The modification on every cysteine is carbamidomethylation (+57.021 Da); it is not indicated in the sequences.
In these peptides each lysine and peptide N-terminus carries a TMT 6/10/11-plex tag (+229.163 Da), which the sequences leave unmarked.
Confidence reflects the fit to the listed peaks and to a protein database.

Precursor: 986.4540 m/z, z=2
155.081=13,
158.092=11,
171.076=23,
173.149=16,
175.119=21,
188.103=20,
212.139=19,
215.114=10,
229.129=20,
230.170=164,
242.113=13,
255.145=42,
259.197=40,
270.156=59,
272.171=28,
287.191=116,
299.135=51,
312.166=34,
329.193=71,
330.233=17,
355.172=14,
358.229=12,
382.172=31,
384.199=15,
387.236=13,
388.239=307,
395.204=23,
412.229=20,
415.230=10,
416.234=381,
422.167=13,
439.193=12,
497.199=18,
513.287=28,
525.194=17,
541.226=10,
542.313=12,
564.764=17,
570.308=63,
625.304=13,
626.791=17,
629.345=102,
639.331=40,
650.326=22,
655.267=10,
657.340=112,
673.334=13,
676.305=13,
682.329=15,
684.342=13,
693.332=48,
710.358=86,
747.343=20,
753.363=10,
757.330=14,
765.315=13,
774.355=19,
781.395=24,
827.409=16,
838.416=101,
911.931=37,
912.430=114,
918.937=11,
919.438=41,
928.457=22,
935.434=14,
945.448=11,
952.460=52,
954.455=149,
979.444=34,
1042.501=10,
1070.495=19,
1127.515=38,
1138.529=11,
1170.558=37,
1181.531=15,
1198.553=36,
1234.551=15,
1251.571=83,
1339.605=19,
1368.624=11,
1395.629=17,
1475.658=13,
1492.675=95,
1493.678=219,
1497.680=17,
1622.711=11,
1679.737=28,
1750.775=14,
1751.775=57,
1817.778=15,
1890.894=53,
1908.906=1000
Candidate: GEPGSP[+15.9949]GENGAP[+15.9949]GQM[+15.9949]GPR
Est. probability: 75%
Could also be: -
Neutral mass: 1970.893 Da
Fragment matches: 158.092 = y1-17, 175.119 = y1, 230.170 = intact tag, 242.113 = internal-PGS, 255.145 = y2-17, 259.197 = a1, 272.171 = y2, 287.191 = b1, 299.135 = internal-P[+15.9949]GQ, 312.166 = y3-17, 329.193 = y3, 388.239 = a2, 412.229 = y4-64, 416.234 = b2, 513.287 = b3, 541.226 = internal-PGSP[+15.9949]GE, 542.313 = a4, 570.308 = b4, 629.345 = a5, 639.331 = b5-18, 657.340 = b5, 710.358 = y7-64, 757.330 = y7-17, 774.355 = y7, 781.395 = y8-64, 827.409 = b7, 838.416 = y9-64, 952.460 = y10-64, 954.455 = precursor-64^2+, 1042.501 = a9, 1070.495 = b9, 1127.515 = b10, 1138.529 = y12-64, 1170.558 = a11, 1181.531 = b11-17, 1198.553 = b11, 1251.571 = y13-64, 1368.624 = b13, 1395.629 = y15-64, 1492.675 = y16-64

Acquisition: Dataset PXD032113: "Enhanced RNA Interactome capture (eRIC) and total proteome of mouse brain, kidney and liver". Sample origin: Mus musculus. Recorded for this sample: strain: C57BL/6J; genotype: wild type. The peptides result from digestion with trypsin. Data were collected on Orbitrap Fusion Lumos.